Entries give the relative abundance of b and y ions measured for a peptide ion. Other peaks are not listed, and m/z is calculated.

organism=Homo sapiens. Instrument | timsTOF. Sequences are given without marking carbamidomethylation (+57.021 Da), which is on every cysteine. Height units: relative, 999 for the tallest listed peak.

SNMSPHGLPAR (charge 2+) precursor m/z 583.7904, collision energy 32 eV
333.12|424 <b3>
343.21|272 <y3>
420.15|599 <b4>
513.31|360 <y5>
650.37|536 <y6>
654.27|623 <b6>
711.29|551 <b7>
747.43|999 <y7>
824.37|448 <b8>
834.46|631 <y8>
965.50|943 <y9>
1079.54|360 <y10>

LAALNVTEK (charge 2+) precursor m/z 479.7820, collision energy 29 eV
256.17|649 <b3>
377.20|529 <y3>
476.27|760 <y4>
590.31|999 <y5>
703.40|452 <y6>
774.44|819 <y7>
845.47|922 <y8>

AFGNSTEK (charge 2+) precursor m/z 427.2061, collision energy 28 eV
276.13|795 <b3>
390.18|488 <b4>
464.24|863 <y4>
578.26|999 <b6>
578.28|715 <y5>

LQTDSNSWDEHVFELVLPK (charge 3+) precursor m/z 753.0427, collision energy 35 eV
244.17|591 <y2>
357.25|988 <y3>
456.32|859 <y4>
458.22|784 <b4>
569.40|644 <y5>
605.85|978 <y10 2+>
799.91|913 <y13 2+>
845.51|376 <y7>
856.94|344 <y14 2+>
900.45|999 <y15 2+>
957.97|859 <y16 2+>
1008.49|838 <y17 2+>
1210.68|569 <y10>

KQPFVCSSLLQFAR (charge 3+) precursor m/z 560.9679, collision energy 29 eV
317.69|640 <y5 2+>
393.22|868 <y3>
501.28|529 <b4>
521.28|516 <y4>
600.35|509 <b5>
634.37|999 <y5>
747.45|588 <y6>
760.38|679 <b6>
834.48|229 <y7>
847.41|372 <b7>
921.52|333 <y8>
934.45|176 <b8>
1047.53|536 <b9>
1081.55|320 <y9>
1327.68|72 <y11>

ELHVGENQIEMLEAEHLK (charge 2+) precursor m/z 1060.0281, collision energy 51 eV
243.13|817 <b2>
380.19|999 <b3>
479.26|730 <b4>
526.30|807 <y4>
536.28|327 <b5>
597.34|394 <y5>
665.33|557 <b6>
726.38|788 <y6>
779.37|451 <b7>
907.43|500 <b8>
1020.51|192 <b9>
1640.79|115 <y14>

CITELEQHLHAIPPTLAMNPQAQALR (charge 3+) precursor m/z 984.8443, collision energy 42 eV
274.12|591 <b2>
375.17|533 <b3>
558.34|400 <y5>
631.30|416 <b10 2+>
666.82|758 <b11 2+>
686.39|408 <y6>
723.36|999 <b12 2+>
754.41|699 <y14 2+>
771.89|549 <b13 2+>
783.45|475 <y7>
897.49|516 <y8>
1028.52|924 <b18 2+>
1085.54|649 <b19 2+>
1212.65|250 <y11>
1340.21|466 <y24 2+>
1445.72|458 <b12>

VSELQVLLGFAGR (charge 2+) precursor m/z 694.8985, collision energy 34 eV
429.23|999 <b4>
450.25|288 <y4>
507.27|481 <y5>
557.29|575 <b5>
620.35|460 <y6>
656.36|503 <b6>
733.44|633 <y7>
769.45|402 <b7>
832.50|618 <y8>
960.56|280 <y9>
1073.65|661 <y10>

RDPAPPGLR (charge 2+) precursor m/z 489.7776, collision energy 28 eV
272.14|604 <b2>
288.20|217 <y2>
345.22|300 <y3>
440.23|408 <b4>
442.28|248 <y4>
539.33|430 <y5>
610.37|217 <y6>
691.35|248 <b7>
707.42|999 <y7>
804.44|226 <b8>
822.45|282 <y8>

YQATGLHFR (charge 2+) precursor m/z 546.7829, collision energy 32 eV
292.13|346 <b2>
363.17|299 <b3>
572.33|244 <y4>
629.35|802 <y5>
634.32|291 <b6>
730.40|385 <y6>
801.44|999 <y7>
929.50|637 <y8>

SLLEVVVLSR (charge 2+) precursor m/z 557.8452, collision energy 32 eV
201.12|533 <b2>
262.15|246 <y2>
314.21|242 <b3>
375.24|191 <y3>
443.25|239 <b4>
474.30|459 <y4>
542.32|301 <b5>
573.37|400 <y5>
672.44|620 <y6>
801.48|999 <y7>
914.57|309 <y8>

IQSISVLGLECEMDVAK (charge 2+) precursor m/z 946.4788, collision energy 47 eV
242.15|804 <b2>
317.22|617 <y3>
329.18|487 <b3>
432.25|374 <y4>
529.30|625 <b5>
628.37|536 <b6>
692.33|544 <y6>
852.36|284 <y7>
981.40|89 <y8>
1094.49|171 <y9>
1151.51|999 <y10>
1264.59|439 <y11>
1363.66|366 <y12>
1563.78|97 <y14>

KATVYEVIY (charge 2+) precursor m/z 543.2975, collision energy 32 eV
295.17|970 <y2>
400.26|739 <b4>
563.32|999 <b5>
692.36|768 <b6>
791.43|826 <b7>
904.51|298 <b8>
957.49|442 <y8>